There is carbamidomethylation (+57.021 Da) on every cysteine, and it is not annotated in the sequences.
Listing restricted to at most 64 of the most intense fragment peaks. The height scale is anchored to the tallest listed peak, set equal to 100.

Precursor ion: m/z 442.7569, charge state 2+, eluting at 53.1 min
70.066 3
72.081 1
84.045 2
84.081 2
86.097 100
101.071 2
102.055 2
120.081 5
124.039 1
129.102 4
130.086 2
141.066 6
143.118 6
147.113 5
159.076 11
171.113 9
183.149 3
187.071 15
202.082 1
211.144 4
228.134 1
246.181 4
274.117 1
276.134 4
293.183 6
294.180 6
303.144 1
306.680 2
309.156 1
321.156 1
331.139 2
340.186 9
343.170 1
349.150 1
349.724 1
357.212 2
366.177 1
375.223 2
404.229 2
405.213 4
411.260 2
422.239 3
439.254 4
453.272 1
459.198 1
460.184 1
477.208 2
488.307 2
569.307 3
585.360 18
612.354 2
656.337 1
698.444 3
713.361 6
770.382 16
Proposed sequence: GELPLEVK, 0.99
PTMs: none
Intensity explained: 68%
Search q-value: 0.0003
Source protein: Uncharacterized protein (PBR_1899, D8DUZ3)
Location: 36-43
Organism: Segatella baroniae
Neutral mass: 883.499 Da
Matched peaks:
mz,ion
147.113,y1
246.181,y2
375.223,y3
488.307,y4
585.360,y5
293.183,y5++
698.444,y6
349.724,y6++
187.071,b2
129.102,y1-H2O
130.086,y1-NH3
357.212,y3-H2O
159.076,a2
183.149,int LP-CO
211.144,int LP
340.186,int ELP
439.254,int PLEV
453.272,int ELPL
70.066,imm P
72.081,imm V
84.045,imm E-H2O
84.081,imm K-NH3
86.097,imm L/I
102.055,imm E
Apparently also in the isolation window: LGGSFQFK, charge 2, m/z 442.24; its peaks: b2 171.113, b3 228.134, y2 294.180, y3 422.239, y4 569.307, y5 656.337, y6 713.361, y7 770.382

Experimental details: Sample: Segatella baroniae B14. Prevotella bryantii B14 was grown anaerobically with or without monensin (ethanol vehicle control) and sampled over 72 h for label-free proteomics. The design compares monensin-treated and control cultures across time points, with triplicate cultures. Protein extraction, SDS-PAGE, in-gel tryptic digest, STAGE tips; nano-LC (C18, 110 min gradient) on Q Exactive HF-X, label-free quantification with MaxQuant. Sample details: strain: B14; material: cells; medium: M2-B. Digestion enzyme: trypsin. MS2 fragmentation method: HCD.